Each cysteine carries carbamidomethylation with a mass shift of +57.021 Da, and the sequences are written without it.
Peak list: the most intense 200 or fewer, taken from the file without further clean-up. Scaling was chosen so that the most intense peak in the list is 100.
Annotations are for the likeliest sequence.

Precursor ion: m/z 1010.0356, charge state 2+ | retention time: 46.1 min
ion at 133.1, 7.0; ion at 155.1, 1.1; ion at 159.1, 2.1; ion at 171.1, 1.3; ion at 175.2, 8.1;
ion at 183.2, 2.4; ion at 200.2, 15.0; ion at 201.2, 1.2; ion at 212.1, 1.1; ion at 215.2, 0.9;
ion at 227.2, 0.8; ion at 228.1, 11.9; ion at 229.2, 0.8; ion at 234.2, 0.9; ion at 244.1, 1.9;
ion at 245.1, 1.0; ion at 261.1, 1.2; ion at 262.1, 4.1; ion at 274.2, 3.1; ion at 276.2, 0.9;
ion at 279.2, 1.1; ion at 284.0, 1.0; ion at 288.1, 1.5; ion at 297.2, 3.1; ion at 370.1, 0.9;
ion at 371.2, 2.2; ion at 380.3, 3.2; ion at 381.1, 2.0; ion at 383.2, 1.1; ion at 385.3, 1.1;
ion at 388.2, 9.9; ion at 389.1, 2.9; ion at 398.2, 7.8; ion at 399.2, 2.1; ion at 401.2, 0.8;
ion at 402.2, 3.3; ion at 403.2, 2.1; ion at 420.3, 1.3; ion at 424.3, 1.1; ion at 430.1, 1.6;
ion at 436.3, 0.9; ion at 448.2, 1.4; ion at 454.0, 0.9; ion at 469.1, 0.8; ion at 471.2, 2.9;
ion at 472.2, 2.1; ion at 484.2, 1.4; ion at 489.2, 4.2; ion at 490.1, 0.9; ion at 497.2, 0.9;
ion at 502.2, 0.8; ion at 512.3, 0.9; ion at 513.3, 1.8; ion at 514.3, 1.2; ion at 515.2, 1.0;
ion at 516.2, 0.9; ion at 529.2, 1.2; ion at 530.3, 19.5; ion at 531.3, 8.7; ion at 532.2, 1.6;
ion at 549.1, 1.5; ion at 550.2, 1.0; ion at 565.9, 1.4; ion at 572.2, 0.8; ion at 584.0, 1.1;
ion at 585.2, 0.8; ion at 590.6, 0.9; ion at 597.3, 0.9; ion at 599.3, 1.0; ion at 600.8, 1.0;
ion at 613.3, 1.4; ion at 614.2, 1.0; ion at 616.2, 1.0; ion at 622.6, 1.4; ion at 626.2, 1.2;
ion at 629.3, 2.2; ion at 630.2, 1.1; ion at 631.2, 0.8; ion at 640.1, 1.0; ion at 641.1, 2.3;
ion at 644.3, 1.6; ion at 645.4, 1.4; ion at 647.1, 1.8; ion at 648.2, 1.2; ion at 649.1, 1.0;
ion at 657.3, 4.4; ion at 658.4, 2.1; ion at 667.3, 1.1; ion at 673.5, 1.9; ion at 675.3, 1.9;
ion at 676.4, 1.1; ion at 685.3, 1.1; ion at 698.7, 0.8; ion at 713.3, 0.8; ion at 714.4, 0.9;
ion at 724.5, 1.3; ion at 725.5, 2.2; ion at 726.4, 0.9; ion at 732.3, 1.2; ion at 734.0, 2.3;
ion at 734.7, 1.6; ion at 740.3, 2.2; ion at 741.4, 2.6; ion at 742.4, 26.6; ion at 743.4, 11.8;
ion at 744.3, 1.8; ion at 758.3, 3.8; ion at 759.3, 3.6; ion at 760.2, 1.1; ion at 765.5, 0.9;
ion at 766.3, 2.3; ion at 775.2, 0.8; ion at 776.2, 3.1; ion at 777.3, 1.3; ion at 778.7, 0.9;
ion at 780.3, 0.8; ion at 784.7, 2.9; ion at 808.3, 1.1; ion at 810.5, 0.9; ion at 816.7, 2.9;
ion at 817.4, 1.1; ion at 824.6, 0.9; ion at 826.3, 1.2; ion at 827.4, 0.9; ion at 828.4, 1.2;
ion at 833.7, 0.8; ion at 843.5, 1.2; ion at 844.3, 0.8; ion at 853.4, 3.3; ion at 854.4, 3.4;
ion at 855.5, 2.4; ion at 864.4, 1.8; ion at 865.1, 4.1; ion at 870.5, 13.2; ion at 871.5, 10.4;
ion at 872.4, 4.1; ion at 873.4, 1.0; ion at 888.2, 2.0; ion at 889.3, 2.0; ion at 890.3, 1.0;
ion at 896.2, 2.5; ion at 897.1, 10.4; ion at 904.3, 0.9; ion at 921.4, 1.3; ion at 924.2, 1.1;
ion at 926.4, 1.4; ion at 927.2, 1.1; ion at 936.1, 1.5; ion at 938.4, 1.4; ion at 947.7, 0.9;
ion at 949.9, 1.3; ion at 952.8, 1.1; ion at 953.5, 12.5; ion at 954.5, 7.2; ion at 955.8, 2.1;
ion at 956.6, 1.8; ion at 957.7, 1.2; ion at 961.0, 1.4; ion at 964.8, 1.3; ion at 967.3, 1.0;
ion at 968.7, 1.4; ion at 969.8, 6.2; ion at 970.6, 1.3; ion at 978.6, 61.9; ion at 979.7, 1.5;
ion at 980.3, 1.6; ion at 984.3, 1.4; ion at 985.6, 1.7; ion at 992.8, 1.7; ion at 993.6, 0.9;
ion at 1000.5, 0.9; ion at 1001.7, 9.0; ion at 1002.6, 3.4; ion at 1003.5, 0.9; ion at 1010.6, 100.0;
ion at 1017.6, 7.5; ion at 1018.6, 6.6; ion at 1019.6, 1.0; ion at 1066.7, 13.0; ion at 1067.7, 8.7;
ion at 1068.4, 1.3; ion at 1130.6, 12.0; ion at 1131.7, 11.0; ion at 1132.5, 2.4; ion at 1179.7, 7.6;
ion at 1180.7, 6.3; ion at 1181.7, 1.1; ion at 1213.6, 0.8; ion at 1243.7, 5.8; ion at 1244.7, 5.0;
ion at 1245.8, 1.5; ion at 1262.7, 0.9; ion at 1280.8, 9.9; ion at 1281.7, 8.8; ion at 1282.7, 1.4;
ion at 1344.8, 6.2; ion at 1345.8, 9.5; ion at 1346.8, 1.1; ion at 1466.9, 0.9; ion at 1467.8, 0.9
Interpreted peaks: imm. W 159.1, y1 175.2, a2 200.2, b2 228.1, y2 274.2, b3-17 371.2, b3 388.2, b3 M+1 389.1, y3 402.2, b4-18 471.2, b4 489.2, b4 M+1 490.1, y4 530.3, y4 M+1 531.3, y5 645.4, b5-18 657.3, b5 675.3, y6-18 724.5, y6-17 725.5, y6-17 M+1 726.4, y6 742.4, y6 M+1 743.4, b6-18 758.3, y7 870.5, y8 1017.6, y9 1130.6, y10 1243.7, y10 M+1 1244.7, y11 1344.8
Assignment: NLCTWTILM(ox)KPDQKVR (confident, 99%)
PTMs: oxidation on M9; Calculated mass: 2018.0441 Da; Precursor error: +6.2 ppm; Bonds covered: 14 of 15; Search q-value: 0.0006

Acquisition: The origin of the sample is Sus scrofa domesticus. Conditions of this sample: strain: Duroc; material: seminal plasma extracellular vesicles; method: nano-LC C18, Orbitrap Fusion Lumos, positive mode, data-dependent acquisition. Digestion protease: trypsin. Fragmentation used: HCD. Fragment m/z values are accurate only to about 0.5.